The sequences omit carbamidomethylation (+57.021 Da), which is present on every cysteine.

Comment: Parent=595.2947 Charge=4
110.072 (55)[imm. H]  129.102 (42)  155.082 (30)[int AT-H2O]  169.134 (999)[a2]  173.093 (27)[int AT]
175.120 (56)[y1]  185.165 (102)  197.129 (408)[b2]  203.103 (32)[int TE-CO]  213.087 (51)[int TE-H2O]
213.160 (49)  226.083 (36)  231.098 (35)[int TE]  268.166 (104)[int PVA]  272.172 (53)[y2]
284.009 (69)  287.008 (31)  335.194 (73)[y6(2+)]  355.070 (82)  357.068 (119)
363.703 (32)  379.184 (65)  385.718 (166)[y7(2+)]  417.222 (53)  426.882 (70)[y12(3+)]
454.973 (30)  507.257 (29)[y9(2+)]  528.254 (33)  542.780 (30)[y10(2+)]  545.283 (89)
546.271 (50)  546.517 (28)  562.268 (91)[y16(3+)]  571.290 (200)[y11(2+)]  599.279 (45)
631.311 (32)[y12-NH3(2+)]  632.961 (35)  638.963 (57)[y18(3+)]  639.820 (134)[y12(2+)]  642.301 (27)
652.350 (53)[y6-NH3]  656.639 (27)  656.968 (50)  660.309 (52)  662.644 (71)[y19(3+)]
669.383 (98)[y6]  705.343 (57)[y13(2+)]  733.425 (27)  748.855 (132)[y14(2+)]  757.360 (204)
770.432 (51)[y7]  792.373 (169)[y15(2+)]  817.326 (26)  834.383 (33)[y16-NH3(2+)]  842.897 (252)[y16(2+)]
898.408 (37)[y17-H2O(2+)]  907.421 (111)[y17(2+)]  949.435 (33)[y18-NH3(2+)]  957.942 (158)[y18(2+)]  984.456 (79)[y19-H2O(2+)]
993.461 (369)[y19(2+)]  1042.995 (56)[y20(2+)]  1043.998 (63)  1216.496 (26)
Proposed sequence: PVPVATETSSMHGANETPSGRPR
Confidence: very strong, 99%
PTMs: none
Theoretical neutral mass: 2377.1445 Da
Precursor mass error: +2.2 ppm
Measured neutral mass: 2377.150 Da
Stretches of unproven order: P1-V2, N15-E16, P18-R21

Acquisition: The origin of the sample is Homo sapiens. The protease used was trypsin. Fragmentation by HCD.